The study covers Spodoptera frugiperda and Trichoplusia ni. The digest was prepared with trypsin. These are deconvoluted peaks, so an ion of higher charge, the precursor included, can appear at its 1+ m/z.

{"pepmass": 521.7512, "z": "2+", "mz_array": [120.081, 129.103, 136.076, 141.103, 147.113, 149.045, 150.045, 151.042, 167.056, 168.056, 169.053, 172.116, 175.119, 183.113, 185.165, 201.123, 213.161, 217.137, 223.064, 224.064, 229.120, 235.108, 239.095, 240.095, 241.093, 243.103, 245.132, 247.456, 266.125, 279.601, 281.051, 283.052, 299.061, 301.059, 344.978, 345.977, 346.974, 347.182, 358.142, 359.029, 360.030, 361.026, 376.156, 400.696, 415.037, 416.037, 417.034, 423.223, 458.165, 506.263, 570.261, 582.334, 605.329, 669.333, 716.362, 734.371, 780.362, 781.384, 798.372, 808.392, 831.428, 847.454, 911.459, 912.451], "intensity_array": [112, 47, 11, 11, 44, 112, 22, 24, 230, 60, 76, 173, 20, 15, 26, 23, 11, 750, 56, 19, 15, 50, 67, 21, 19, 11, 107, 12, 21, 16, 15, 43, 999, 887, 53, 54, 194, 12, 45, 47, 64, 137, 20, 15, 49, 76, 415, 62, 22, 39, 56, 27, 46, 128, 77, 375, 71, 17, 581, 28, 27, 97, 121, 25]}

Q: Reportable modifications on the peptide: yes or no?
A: Yep: oxidation on M5.

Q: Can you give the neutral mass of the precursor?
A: The m/z less the proton mass (1.00728), all multiplied by 2, is 1041.488 Da.

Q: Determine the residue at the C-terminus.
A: K (lysine).

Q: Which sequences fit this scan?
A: MIEVM[Oxidation]FEK
Confidence: secure

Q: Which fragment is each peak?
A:
120.081: imm. F
129.103: y1-H2O
147.113: y1
217.137: a2
245.132: b2
358.142: int EVM[Oxidation]-H2O
376.156: int EVM[Oxidation]
423.223: y3
506.263: y4-CH4SO
570.261: y4
605.329: y5-CH4SO
669.333: y5
734.371: y6-CH4SO
780.362: y6-H2O
798.372: y6
847.454: y7-CH4SO
911.459: y7

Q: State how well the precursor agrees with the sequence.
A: The deviation from the calculated m/z of 521.7510 is +0.3 ppm.

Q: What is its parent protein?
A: Actin-related protein 2 isoform X1 (LOC118276877, A0A9R0EQJ8, Spodoptera frugiperda), residues 133 to 140; number of other genes with the same peptide: 2.

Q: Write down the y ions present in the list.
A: y1, y3, y4, y5, y6 and y7.

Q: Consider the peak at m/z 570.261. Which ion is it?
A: mz=570.261; ion=y4; description=the last 4 residues (MFEK), charge 1+